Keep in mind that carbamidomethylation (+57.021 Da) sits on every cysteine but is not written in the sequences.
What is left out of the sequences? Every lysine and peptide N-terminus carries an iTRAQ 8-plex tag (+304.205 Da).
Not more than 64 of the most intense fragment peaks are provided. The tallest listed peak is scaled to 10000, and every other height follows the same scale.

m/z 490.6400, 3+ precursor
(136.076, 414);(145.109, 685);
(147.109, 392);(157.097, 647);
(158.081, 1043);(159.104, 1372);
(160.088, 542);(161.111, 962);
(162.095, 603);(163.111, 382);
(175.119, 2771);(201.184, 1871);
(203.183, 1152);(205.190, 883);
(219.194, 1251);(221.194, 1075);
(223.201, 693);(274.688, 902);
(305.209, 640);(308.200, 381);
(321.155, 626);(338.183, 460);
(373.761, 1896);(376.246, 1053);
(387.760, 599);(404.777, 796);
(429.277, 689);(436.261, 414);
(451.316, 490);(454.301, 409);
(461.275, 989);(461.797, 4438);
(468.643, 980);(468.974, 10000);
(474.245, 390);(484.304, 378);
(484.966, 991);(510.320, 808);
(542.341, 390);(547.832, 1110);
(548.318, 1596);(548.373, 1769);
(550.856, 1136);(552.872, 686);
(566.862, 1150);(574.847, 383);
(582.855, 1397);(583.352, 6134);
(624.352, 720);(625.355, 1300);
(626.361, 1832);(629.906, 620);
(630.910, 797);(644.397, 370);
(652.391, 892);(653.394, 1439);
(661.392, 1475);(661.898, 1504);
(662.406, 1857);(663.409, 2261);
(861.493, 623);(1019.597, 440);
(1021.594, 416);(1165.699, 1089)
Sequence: AKNPLYR (0.99)
Formula: C53[13C]14H112N18[15N]2O16 | Error: +0.4 ppm | Cleavages seen: 6 of 6 | Taxon: Phaeodactylum tricornutum | Measured neutral mass: 1468.898 Da
Explained peaks:
(136.076, 414) "Imm-Y";(145.109, 685) "unassigned";
(147.109, 392) "unassigned";(157.097, 647) "unassigned";
(158.081, 1043) "unassigned";(159.104, 1372) "unassigned";
(160.088, 542) "unassigned";(161.111, 962) "unassigned";
(162.095, 603) "unassigned";(163.111, 382) "unassigned";
(175.119, 2771) "y1";(201.184, 1871) "unassigned";
(203.183, 1152) "unassigned";(205.190, 883) "unassigned";
(219.194, 1251) "unassigned";(221.194, 1075) "unassigned";
(223.201, 693) "unassigned";(274.688, 902) "unassigned";
(305.209, 640) "cleaved tag";(308.200, 381) "unassigned";
(321.155, 626) "y2-17";(338.183, 460) "y2";
(373.761, 1896) "unassigned";(376.246, 1053) "b1";
(387.760, 599) "unassigned";(404.777, 796) "b2^2+";
(429.277, 689) "unassigned";(436.261, 414) "unassigned";
(451.316, 490) "unassigned";(454.301, 409) "unassigned";
(461.275, 989) "unassigned";(461.797, 4438) "b3^2+";
(468.643, 980) "unassigned";(468.974, 10000) "unassigned";
(474.245, 390) "unassigned";(484.304, 378) "unassigned";
(484.966, 991) "precursor-17^3+";(510.320, 808) "b4^2+";
(542.341, 390) "unassigned";(547.832, 1110) "y6^2+";
(548.318, 1596) "y4";(548.373, 1769) "unassigned";
(550.856, 1136) "unassigned";(552.872, 686) "unassigned";
(566.862, 1150) "b5^2+";(574.847, 383) "unassigned";
(582.855, 1397) "unassigned";(583.352, 6134) "unassigned";
(624.352, 720) "unassigned";(625.355, 1300) "unassigned";
(626.361, 1832) "unassigned";(629.906, 620) "unassigned";
(630.910, 797) "unassigned";(644.397, 370) "internal KNP";
(652.391, 892) "unassigned";(653.394, 1439) "unassigned";
(661.392, 1475) "unassigned";(661.898, 1504) "unassigned";
(662.406, 1857) "unassigned";(663.409, 2261) "unassigned";
(861.493, 623) "unassigned";(1019.597, 440) "unassigned";
(1021.594, 416) "unassigned";(1165.699, 1089) "unassigned"

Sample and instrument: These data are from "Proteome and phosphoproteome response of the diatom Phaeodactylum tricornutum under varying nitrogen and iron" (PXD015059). Biological source: Phaeodactylum tricornutum. Experimental condition: material: cells. The peptides come from proteins digested with trypsin. Instrument | LTQ Orbitrap Velos.